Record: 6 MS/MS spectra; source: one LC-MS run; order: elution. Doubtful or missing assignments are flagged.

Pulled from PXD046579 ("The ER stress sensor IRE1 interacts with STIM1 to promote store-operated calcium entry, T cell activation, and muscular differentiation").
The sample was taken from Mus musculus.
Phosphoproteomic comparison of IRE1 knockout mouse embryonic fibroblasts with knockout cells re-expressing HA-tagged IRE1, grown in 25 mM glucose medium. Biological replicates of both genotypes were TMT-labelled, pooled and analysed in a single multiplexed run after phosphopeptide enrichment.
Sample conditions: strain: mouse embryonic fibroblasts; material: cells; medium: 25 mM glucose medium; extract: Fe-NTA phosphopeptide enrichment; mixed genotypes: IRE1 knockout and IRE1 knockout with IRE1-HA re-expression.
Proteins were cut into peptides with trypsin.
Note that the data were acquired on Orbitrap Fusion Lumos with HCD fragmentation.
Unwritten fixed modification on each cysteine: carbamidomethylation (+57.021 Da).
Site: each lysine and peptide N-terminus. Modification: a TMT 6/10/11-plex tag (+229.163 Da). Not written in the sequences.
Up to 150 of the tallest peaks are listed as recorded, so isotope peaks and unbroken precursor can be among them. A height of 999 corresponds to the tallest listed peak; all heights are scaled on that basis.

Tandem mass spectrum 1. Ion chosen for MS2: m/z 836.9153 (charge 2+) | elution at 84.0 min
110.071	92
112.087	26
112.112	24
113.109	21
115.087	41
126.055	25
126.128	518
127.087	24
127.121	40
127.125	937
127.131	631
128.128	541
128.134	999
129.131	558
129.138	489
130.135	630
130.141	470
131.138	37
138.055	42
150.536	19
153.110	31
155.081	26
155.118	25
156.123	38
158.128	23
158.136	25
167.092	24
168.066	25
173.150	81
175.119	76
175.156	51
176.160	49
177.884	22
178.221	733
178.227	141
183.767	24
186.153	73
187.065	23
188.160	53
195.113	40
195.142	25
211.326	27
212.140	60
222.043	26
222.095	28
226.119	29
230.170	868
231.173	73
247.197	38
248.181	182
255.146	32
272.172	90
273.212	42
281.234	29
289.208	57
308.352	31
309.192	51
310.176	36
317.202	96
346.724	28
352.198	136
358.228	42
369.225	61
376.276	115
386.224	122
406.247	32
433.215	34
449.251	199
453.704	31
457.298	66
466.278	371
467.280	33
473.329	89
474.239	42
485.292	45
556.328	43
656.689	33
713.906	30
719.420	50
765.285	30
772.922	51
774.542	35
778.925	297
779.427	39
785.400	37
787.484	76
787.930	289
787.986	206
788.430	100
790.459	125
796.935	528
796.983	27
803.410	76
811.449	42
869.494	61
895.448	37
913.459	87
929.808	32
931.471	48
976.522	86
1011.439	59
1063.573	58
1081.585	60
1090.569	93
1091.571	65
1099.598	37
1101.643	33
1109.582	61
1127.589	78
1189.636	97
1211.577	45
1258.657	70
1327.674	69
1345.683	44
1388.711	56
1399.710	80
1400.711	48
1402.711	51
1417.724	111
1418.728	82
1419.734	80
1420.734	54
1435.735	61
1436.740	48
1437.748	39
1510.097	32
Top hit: SS(+79.97)VNGEAGPVPPPR, probability 98%
Calculated monoisotopic mass: 1671.8184 Da | Protein match: EH domain-binding protein 1-like protein 1 (Ehbp1l1, Q99MS7)
Peak annotations: 175.119 y1 +R, 272.172 y2 +P, 369.225 y3 +P, 466.278 y4 +P, 719.420 y7 +GPV, 790.459 y8 +A, 976.522 y10 +GE, 1090.569 y11 +N, 1189.636 y12 +V, 317.202 b1 +S, 1011.439 b8, 255.146 y2-NH3, 352.198 y3-NH3, 449.251 y4-NH3, 1258.657 y13-H3PO4, 386.224 b2-H3PO4, 485.292 b3-H3PO4, 785.400 b6-H3PO4, 913.459 b8-H3PO4, 1109.582 b10-H3PO4, 289.208 a1, 787.930 prec-H3PO4++, 226.119 internal AGP, 112.087 immonium R-NH3, 230.170 intact tag, 126.128 tag reporter, 127.121 tag reporter, 127.125 tag reporter, 127.131 tag reporter, 128.128 tag reporter, 128.134 tag reporter, 129.131 tag reporter, 129.138 tag reporter, 130.135 tag reporter, 130.141 tag reporter, 131.138 tag reporter, 231.173 intact tag 13C, 467.280 y4 13C, 788.430 prec-H3PO4++ 13C, 1091.571 y11 13C

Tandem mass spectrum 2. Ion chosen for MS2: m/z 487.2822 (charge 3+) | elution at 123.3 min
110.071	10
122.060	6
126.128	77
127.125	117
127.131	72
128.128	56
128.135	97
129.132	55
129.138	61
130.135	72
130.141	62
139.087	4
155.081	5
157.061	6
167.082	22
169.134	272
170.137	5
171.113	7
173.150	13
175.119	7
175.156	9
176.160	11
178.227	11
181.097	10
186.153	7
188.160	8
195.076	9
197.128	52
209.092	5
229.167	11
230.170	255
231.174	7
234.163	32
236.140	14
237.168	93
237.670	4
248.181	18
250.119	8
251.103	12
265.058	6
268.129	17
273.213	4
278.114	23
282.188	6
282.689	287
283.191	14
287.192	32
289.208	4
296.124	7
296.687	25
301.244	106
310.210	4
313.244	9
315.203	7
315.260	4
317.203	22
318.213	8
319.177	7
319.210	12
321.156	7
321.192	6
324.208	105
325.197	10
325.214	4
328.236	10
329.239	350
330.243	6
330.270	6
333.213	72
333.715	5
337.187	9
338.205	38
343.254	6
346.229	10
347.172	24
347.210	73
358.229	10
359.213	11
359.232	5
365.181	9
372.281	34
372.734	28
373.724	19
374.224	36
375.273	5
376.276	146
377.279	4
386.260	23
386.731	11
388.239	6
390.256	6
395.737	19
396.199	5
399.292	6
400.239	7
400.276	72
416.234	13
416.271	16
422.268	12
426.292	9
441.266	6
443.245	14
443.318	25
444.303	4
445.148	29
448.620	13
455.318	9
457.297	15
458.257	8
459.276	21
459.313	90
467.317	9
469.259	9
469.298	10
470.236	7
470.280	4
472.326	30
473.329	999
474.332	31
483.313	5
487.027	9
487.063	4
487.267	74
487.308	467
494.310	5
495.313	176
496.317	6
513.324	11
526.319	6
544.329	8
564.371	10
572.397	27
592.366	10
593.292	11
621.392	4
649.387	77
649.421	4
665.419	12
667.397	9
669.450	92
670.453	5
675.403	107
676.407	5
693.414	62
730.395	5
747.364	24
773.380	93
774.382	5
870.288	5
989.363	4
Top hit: VPS(+79.97)PTPVPK, probability 95%
Calculated monoisotopic mass: 1458.8253 Da | Protein match: Serine/arginine repetitive matrix protein 2 (Srrm2, Q8BTI8)
Peak annotations: 376.276 y1 +K, 473.329 y2 +P, 237.168 y2++, 572.397 y3 +V, 669.450 y4 +P, 329.239 b1 +V, 426.292 b2 +P, 593.292 b3 +S(+79.97), 455.318 y2-H2O, 495.313 b3-H3PO4, 592.366 b4-H3PO4, 693.414 b5-H3PO4, 773.380 b5-H2O, 301.244 a1, 169.134 internal PV-CO, 197.128 internal PV, 265.058 internal PS(+79.97), 230.170 intact tag, 126.128 tag reporter, 127.125 tag reporter, 127.131 tag reporter, 128.128 tag reporter, 128.135 tag reporter, 129.132 tag reporter, 129.138 tag reporter, 130.135 tag reporter, 130.141 tag reporter, 170.137 internal PV-CO 13C, 231.174 intact tag 13C, 237.670 y2++ 13C, 330.243 b1 13C, 377.279 y1 13C, 474.332 y2 13C, 496.317 b3-H3PO4 13C, 670.453 y4 13C, 774.382 b5-H2O 13C

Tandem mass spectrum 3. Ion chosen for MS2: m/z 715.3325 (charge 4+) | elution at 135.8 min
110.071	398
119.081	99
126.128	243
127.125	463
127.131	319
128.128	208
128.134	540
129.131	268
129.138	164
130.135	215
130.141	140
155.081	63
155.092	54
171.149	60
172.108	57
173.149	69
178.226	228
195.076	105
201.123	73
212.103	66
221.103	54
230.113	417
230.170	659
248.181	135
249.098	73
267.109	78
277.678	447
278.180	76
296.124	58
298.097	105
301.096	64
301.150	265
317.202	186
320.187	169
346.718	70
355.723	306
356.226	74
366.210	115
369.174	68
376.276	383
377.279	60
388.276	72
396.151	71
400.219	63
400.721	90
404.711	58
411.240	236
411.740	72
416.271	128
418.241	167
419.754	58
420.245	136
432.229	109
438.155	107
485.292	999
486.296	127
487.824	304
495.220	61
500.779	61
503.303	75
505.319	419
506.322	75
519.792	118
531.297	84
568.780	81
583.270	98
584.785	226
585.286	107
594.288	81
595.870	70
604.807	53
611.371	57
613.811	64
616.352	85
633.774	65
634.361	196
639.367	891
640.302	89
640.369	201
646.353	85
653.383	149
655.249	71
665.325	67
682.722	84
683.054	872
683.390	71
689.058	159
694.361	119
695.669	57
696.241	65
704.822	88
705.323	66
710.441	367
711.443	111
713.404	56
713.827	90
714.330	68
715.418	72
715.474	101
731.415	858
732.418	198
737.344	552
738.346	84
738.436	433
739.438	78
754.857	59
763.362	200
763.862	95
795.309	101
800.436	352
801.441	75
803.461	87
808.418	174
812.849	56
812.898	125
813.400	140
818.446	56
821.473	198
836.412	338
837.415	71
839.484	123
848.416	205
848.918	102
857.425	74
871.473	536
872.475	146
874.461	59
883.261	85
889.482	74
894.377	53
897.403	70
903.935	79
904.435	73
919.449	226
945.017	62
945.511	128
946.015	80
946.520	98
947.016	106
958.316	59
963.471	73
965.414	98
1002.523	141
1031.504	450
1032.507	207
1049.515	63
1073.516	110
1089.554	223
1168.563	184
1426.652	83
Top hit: SVS(+79.97)PGVTQAVVEEHCAS(+79.97)PEEK, probability 99%
Calculated monoisotopic mass: 2857.3012 Da | Protein match: Microtubule-associated protein 1B (Map1b, P14873)
Peak annotations: 376.276 y1 +K, 505.319 y2 +E, 634.361 y3 +E, 731.415 y4 +P, 366.210 y4++, 633.774 y8++, 897.403 y13++, 317.202 b1 +S, 416.271 b2 +V, 583.270 b3 +S(+79.97), 737.344 b5 +PG, 836.412 b6 +V, 616.352 y3-H2O, 713.404 y4-H2O, 800.436 y5-H3PO4, 400.721 y5-H3PO4++, 871.473 y6-H3PO4, 1031.504 y7-H3PO4, 1168.563 y8-H3PO4, 584.785 y8-H3PO4++, 1426.652 y10-H3PO4, 763.362 y11-H3PO4++, 812.898 y12-H3PO4++, 848.416 y13-H3PO4++, 485.292 b3-H3PO4, 639.367 b5-H3PO4, 738.436 b6-H3PO4, 839.484 b7-H3PO4, 919.449 b7-H2O, 388.276 a2, 808.418 a6, 155.081 internal PG, 201.123 internal VT, 212.103 internal TQ-H2O, 230.113 internal TQ, 249.098 internal EH-H2O, 267.109 internal EH, 298.097 internal HC, 301.150 internal TQA, 396.151 internal EEH, 400.219 internal VTQA, 495.220 internal VEEH, 110.071 immonium H, 230.170 intact tag, 126.128 tag reporter, 127.125 tag reporter, 127.131 tag reporter, 128.128 tag reporter, 128.134 tag reporter, 129.131 tag reporter, 129.138 tag reporter, 130.135 tag reporter, 130.141 tag reporter, 377.279 y1 13C, 486.296 b3-H3PO4 13C, 506.322 y2 13C, 585.286 y8-H3PO4++ 13C, 640.369 b5-H3PO4 13C, 732.418 y4 13C, 738.346 b5 13C, 739.438 b6-H3PO4 13C, 763.862 y11-H3PO4++ 13C, 801.441 y5-H3PO4 13C, 813.400 y12-H3PO4++ 13C, 837.415 b6 13C, 848.918 y13-H3PO4++ 13C, 872.475 y6-H3PO4 13C, 1032.507 y7-H3PO4 13C

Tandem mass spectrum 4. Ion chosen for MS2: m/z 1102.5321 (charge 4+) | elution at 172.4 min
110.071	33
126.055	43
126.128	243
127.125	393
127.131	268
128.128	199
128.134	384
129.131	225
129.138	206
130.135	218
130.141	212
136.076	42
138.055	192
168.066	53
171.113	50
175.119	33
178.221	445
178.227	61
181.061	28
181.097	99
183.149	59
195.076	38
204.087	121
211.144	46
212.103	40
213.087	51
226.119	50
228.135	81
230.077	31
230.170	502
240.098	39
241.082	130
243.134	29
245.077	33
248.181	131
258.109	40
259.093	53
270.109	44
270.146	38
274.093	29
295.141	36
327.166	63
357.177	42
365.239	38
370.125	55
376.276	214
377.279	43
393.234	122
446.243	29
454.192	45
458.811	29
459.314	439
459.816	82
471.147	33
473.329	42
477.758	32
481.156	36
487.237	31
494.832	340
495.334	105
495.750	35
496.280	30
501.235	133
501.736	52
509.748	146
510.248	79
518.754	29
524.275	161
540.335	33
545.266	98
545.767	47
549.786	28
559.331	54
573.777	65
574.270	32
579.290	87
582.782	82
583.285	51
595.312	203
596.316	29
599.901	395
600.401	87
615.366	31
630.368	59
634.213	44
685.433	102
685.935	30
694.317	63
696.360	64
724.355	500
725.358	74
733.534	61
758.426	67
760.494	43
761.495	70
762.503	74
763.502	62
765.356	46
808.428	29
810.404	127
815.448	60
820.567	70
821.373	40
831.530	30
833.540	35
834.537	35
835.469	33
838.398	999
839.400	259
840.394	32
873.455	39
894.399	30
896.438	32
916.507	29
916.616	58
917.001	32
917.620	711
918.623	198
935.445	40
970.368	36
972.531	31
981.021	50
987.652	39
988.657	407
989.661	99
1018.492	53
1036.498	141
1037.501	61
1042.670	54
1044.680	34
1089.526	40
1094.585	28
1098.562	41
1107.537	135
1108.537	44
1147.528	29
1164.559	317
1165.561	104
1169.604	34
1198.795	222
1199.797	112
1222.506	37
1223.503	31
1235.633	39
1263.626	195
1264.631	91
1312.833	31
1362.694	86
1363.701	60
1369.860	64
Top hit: YMAENPTAGVVQEEEEDNLEYDS(+79.97)DGNPIAPSKK, probability 70%; YMAENPTAGVVQEEEEDNLEY(+79.97)DSDGNPIAPSKK, probability 20%
The doubt is over which residue is modified.
Protein match: ATP-dependent RNA helicase DDX42 (Ddx42, Q810A7)
Peak annotations (first sequence): 376.276 y1 +K, 733.534 y2 +K, 820.567 y3 +S, 917.620 y4 +P, 459.314 y4++, 988.657 y5 +A, 494.832 y5++, 1198.795 y7 +PI, 599.901 y7++, 1312.833 y8 +N, 1369.860 y9 +G, 685.433 y9++, 393.234 b1 +Y, 524.275 b2 +M, 595.312 b3 +A, 724.355 b4 +E, 838.398 b5 +N, 935.445 b6 +P, 1036.498 b7 +T, 1107.537 b8 +A, 1164.559 b9 +G, 1263.626 b10 +V, 1362.694 b11 +V, 916.507 y13-H3PO4++, 981.021 y14-H3PO4++, 1094.585 y16-H3PO4++, 821.373 b5-NH3, 1018.492 b7-H2O, 1089.526 b8-H2O, 1147.528 b9-NH3, 365.239 a1, 496.280 a2, 696.360 a4, 810.404 a5, 1235.633 a10, 183.149 internal PI-CO, 211.144 internal PI, 212.103 internal NP, 228.135 internal VQ, 230.077 internal DN, 240.098 internal QE-H2O, 241.082 internal EE-H2O, 243.134 internal LE, 245.077 internal ED, 258.109 internal QE, 259.093 internal EE, 270.146 internal PTA, 327.166 internal PTAG, 357.177 internal VQE, 136.076 immonium Y, 230.170 intact tag, 126.128 tag reporter, 127.125 tag reporter, 127.131 tag reporter, 128.128 tag reporter, 128.134 tag reporter, 129.131 tag reporter, 129.138 tag reporter, 130.135 tag reporter, 130.141 tag reporter, 377.279 y1 13C, 459.816 y4++ 13C, 495.334 y5++ 13C, 596.316 b3 13C, 600.401 y7++ 13C, 685.935 y9++ 13C, 725.358 b4 13C, 839.400 b5 13C, 917.001 y13-H3PO4++ 13C, 918.623 y4 13C, 989.661 y5 13C, 1037.501 b7 13C, 1108.537 b8 13C, 1165.561 b9 13C, 1199.797 y7 13C, 1264.631 b10 13C, 1363.701 b11 13C

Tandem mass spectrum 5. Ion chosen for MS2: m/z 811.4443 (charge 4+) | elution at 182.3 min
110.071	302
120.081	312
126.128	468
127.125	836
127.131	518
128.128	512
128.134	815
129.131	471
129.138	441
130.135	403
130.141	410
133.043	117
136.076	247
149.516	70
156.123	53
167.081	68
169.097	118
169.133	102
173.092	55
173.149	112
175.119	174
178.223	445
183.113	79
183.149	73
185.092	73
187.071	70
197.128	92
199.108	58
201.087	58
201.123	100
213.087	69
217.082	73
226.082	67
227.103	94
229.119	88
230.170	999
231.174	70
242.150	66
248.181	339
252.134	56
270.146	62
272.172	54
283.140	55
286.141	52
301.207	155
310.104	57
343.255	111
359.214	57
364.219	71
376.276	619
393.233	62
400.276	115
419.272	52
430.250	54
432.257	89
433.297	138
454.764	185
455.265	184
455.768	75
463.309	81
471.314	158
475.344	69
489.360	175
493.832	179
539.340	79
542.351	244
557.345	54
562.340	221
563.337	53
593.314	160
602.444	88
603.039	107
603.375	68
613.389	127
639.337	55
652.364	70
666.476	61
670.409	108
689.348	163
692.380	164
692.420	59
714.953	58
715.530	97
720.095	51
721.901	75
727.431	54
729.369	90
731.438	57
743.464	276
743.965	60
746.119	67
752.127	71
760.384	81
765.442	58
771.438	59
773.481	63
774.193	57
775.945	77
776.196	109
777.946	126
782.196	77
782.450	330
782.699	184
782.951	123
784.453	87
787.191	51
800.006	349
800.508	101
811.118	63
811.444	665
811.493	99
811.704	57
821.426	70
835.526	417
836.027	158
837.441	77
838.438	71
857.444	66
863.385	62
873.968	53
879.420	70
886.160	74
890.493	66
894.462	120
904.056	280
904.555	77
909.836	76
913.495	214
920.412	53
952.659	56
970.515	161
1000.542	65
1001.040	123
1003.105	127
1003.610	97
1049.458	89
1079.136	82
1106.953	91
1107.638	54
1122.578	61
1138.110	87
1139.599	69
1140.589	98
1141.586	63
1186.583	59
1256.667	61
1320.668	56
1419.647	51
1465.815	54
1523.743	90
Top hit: AVAAAGGGEGTS(+79.97)PTHALGILTDRDLILK, probability 95%
Calculated monoisotopic mass: 3241.7477 Da | Protein match: Protein phosphatase 1 regulatory subunit 3F (Ppp1r3f, Q9JIG4)
Peak annotations: 376.276 y1 +K, 489.360 y2 +L, 602.444 y3 +I, 715.530 y4 +L, 493.832 y6++ +RD, 714.953 y10++, 743.464 y11++ +G, 800.006 y12++ +L, 835.526 y13++ +A, 904.056 y14++ +H, 603.039 y14+++, 1003.105 y16++ +PT, 301.207 b1 +A, 400.276 b2 +V, 471.314 b3 +A, 542.351 b4 +A, 613.389 b5 +A, 670.409 b6 +G, 727.431 b7 +G, 784.453 b8 +G, 913.495 b9 +E, 970.515 b10 +G, 879.420 b17++, 1140.589 b12-H3PO4, 811.444 prec++++, 242.150 internal VAA, 110.071 immonium H, 230.170 intact tag, 126.128 tag reporter, 127.125 tag reporter, 127.131 tag reporter, 128.128 tag reporter, 128.134 tag reporter, 129.131 tag reporter, 129.138 tag reporter, 130.135 tag reporter, 130.141 tag reporter, 231.174 intact tag 13C, 603.375 y14+++ 13C, 743.965 y11++ 13C, 800.508 y12++ 13C, 836.027 y13++ 13C, 904.555 y14++ 13C, 1003.610 y16++ 13C, 1141.586 b12-H3PO4 13C

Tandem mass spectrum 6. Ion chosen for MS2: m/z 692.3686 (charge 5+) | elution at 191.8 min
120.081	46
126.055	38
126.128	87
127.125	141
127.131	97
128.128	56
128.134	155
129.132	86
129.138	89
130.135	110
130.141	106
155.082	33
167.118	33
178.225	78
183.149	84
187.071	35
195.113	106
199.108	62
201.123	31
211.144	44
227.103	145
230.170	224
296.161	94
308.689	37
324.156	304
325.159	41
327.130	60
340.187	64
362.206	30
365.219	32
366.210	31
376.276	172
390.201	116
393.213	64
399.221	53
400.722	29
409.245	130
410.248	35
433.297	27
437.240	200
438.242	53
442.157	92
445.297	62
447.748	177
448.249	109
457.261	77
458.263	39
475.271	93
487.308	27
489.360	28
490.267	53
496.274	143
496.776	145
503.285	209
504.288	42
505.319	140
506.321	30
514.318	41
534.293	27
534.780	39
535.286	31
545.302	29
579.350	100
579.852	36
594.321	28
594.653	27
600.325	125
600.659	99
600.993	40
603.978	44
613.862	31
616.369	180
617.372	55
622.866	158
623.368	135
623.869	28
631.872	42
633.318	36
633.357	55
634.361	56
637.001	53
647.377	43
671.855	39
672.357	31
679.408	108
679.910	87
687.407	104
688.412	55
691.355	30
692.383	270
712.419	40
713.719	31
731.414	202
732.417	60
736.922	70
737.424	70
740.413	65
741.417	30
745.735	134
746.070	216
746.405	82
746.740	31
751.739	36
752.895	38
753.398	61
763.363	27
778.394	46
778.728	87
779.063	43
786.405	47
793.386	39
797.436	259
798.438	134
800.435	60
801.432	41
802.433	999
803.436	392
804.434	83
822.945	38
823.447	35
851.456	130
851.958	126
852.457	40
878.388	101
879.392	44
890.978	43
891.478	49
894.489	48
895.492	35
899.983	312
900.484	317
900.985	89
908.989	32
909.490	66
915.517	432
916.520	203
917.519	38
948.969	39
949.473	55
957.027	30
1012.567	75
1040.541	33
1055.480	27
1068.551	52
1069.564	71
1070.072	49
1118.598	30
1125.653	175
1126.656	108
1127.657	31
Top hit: CLLADLPLPPELPGGDDLSKS(+79.97)PEEK, probability 99%
Calculated monoisotopic mass: 3456.8072 Da | Protein match: Cyclin-dependent kinase 13 (Cdk13, Q69ZA1)
Peak annotations: 376.276 y1 +K, 505.319 y2 +E, 634.361 y3 +E, 731.414 y4 +P, 366.210 y4++, 671.855 y7++ +SKS(+79.97), 948.969 y13++, 778.394 y17+++, 390.201 b1 +C, 503.285 b2 +L, 616.369 b3 +L, 687.407 b4 +A, 802.433 b5 +D, 915.517 b6 +L, 1012.567 b7 +P, 1125.653 b8 +L, 487.308 y2-H2O, 800.435 y5-H3PO4, 400.722 y5-H3PO4++, 579.350 y6-H3PO4++, 622.866 y7-H3PO4++, 679.408 y8-H3PO4++, 736.922 y9-H3PO4++, 822.945 y11-H3PO4++, 851.456 y12-H3PO4++, 899.983 y13-H3PO4++, 1069.564 y16-H3PO4++, 362.206 a1, 155.082 internal PG, 167.118 internal PP-CO, 183.149 internal LP-CO, 187.071 internal AD, 195.113 internal PP, 199.108 internal PE-CO, 201.123 internal LS, 211.144 internal LP, 227.103 internal PE, 324.156 internal PPE, 327.130 internal PGGD, 340.187 internal PEL, 437.240 internal LPPE, 442.157 internal PGGDD, 445.297 internal SK, 534.293 internal PLPPE, 647.377 internal PLPPEL, 230.170 intact tag, 126.128 tag reporter, 127.125 tag reporter, 127.131 tag reporter, 128.128 tag reporter, 128.134 tag reporter, 129.132 tag reporter, 129.138 tag reporter, 130.135 tag reporter, 130.141 tag reporter, 325.159 internal PPE 13C, 438.242 internal LPPE 13C, 504.288 b2 13C, 506.321 y2 13C, 579.852 y6-H3PO4++ 13C, 617.372 b3 13C, 623.368 y7-H3PO4++ 13C, 623.869 y7-H3PO4++ 13C2, 672.357 y7++ 13C, 679.910 y8-H3PO4++ 13C, 688.412 b4 13C, 732.417 y4 13C, 737.424 y9-H3PO4++ 13C, 778.728 y17+++ 13C, 779.063 y17+++ 13C2, 801.432 y5-H3PO4 13C, 803.436 b5 13C, 804.434 b5 13C2, 823.447 y11-H3PO4++ 13C, 851.958 y12-H3PO4++ 13C, 852.457 y12-H3PO4++ 13C2, 900.484 y13-H3PO4++ 13C, 900.985 y13-H3PO4++ 13C2, 916.520 b6 13C, 917.519 b6 13C2, 949.473 y13++ 13C, 1070.072 y16-H3PO4++ 13C, 1126.656 b8 13C, 1127.657 b8 13C2